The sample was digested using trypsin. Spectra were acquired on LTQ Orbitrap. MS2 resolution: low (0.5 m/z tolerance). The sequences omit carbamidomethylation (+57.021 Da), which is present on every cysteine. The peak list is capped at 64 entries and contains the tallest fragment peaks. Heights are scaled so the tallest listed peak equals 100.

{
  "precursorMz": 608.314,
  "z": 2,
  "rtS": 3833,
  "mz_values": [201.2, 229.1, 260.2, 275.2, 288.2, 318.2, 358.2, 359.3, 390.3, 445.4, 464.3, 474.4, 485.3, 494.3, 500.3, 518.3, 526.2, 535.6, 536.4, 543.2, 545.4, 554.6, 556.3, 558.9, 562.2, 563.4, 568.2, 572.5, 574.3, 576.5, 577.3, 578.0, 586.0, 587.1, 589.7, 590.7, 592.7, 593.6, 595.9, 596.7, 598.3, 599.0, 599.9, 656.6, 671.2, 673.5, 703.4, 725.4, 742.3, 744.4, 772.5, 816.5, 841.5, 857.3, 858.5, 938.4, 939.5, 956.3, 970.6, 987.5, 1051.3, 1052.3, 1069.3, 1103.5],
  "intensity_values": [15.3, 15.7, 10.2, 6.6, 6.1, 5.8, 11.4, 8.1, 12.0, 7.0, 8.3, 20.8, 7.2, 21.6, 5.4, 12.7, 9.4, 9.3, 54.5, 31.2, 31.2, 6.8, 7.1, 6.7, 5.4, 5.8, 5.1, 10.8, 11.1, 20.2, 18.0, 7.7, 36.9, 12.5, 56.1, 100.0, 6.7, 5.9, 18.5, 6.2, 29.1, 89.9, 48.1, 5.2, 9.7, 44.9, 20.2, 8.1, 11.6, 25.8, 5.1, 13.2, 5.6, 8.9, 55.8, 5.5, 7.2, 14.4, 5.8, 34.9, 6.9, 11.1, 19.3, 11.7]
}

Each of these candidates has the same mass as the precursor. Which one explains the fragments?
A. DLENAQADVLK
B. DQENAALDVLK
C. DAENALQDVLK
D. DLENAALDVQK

Choose A, DLENAQADVLK.

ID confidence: secure, 99%
Assignments: y2 260.2, y4 474.4, y5 545.4, y6 673.5, y7 744.4, y8 858.5, y9 987.5, y9++ 494.3, b2 229.1, b3 358.2, b5 543.2, b6 671.2, b7 742.3, b8 857.3, b9 956.3, b10 1069.3, y8-NH3 841.5, y9-NH3 970.6, y9-H2O++ 485.3, b5-NH3 526.2, b7-NH3 725.4, b9-H2O 938.4, b9-NH3 939.5, b10-NH3 1052.3, a2 201.2, precursor-H2O++ 599.0